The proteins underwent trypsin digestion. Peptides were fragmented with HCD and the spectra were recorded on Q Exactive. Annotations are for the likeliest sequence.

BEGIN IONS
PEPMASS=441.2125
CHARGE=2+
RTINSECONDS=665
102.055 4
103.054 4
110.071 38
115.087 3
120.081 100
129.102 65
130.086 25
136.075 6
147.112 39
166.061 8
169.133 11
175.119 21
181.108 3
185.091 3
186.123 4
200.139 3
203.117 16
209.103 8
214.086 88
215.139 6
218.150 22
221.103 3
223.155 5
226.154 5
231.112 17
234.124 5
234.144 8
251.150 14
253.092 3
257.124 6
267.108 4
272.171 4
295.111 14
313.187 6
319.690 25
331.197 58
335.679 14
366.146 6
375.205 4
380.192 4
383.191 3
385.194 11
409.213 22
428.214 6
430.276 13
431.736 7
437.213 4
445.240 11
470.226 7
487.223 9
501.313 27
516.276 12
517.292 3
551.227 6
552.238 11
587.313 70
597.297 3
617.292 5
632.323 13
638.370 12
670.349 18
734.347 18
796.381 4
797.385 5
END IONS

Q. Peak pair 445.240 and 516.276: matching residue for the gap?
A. Taking the difference yields 71.036, in agreement with alanine (A), residue mass 71.037.

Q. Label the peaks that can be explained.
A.
- 147.112: y1 +K
- 234.144: y2 +S
- 331.197: y3 +P
- 445.240: y4 +N
- 516.276: y5 +A
- 587.313: y6 +A
- 734.347: y7 +M(ox)
- 295.111: b2 +FM(ox)
- 366.146: b3 +A
- 551.227: b5 +AN
- 129.102: y1-H2O
- 130.086: y1-NH3
- 313.187: y3-H2O
- 428.214: y4-NH3
- 670.349: y7-CH4SO
- 231.112: b2-CH4SO
- 409.213: precursor-CH4SO++
- 257.124: internal AAN
- 120.081: imm. F

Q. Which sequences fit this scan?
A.
1. FM(ox)AANPSK (prob. 99%)